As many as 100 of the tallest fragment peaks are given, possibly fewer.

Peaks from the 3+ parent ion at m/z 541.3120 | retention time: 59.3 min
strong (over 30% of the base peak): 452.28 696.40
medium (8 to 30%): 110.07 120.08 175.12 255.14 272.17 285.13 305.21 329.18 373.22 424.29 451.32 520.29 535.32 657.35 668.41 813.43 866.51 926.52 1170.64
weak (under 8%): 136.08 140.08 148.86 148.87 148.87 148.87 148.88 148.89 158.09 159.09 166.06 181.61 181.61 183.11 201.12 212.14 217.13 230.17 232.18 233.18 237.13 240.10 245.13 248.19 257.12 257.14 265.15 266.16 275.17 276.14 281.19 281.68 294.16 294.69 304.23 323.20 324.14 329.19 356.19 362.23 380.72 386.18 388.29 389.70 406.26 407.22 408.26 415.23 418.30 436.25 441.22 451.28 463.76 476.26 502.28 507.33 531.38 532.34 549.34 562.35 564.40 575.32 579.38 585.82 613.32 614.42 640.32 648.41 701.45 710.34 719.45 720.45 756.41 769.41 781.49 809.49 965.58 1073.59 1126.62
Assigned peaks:
m/z 175.12: y1 +R
m/z 272.17: y2 +P
m/z 373.22: y3 +T
m/z 520.29: y4 +F
m/z 657.35: y5 +H
m/z 329.18: y5++
m/z 756.41: y6 +V
m/z 813.43: y7 +G
m/z 407.22: y7++
m/z 926.52: y8 +L
m/z 463.76: y8++
m/z 1073.59: y9 +F
m/z 1170.64: y10 +P
m/z 585.82: y10++
m/z 452.28: b1 +(+304.21)-F
m/z 549.34: b2 +P
m/z 696.40: b3 +F
m/z 809.49: b4 +L
m/z 866.51: b5 +G
m/z 965.58: b6 +V
m/z 158.09: y1-NH3
m/z 255.14: y2-NH3
m/z 356.19: y3-NH3
m/z 502.28: y4-H2O
m/z 640.32: y5-NH3
m/z 424.29: a1
m/z 668.41: a3
m/z 781.49: a4
m/z 217.13: internal PF-CO
m/z 237.13: internal VH
m/z 245.13: internal PF
m/z 257.14: internal HF-CO
m/z 285.13: internal HF
m/z 294.16: internal GVH
m/z 386.18: internal HFT
m/z 415.23: internal PFLG
m/z 441.22: internal GVHF
m/z 110.07: immonium H
m/z 120.08: immonium F
m/z 305.21: cleaved tag
First choice: (+304.21)-FPFLGVHFTPR
ID confidence: 99%
Molecular formula: C74[13C]7H117N17[15N]2O16
Monoisotopic mass: 1620.9101 Da
Bond coverage: 10 of 10
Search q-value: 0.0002
From protein: L-2-hydroxyglutarate dehydrogenase, mitochondrial (L2HGDH, Q9H9P8)
Location: 308-318
Protein's organism: Homo sapiens
Observed mass: 1620.914 Da
Order not shown by the fragments: none

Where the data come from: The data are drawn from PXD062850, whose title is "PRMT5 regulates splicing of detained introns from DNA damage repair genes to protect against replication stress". The specimen is from Homo sapiens. Urea lysis, reduction and alkylation, chloroform-methanol precipitation, LysC/trypsin digestion, TMT labelling, basic pH reversed-phase fractionation (96 concatenated to 24, 12 analysed), LC-MS/MS on Orbitrap Eclipse. Recorded for this sample: material: Merkel cell carcinoma cells. The protease used was trypsin. Tandem mass spectra were obtained on Orbitrap Eclipse by means of HCD fragmentation.